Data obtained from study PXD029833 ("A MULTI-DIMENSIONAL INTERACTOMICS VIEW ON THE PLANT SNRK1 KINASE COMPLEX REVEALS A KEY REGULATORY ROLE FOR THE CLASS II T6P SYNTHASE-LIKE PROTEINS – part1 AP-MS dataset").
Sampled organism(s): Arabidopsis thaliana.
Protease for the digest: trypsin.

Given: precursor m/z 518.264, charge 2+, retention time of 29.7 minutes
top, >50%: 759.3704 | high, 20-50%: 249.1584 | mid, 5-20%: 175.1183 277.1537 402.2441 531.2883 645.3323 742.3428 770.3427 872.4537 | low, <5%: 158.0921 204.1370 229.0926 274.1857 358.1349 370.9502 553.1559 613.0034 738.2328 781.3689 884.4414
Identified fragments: 175.12 y1, 274.19 y2, 402.24 y3, 531.29 y4, 645.33 y5, 759.37 y6, 872.45 y7, 277.15 b2, 158.09 y1-NH3, 742.34 y6-NH3, 249.16 a2, 229.09 internal-NN, 358.13 internal-NNE
Suggested sequence: YINNEQVR
Confidence: very strong
Molecular formula: C44H70N14O15
Calculated monoisotopic mass: 1034.5145 Da
Intensity explained: 92%
Stretches of unproven order: none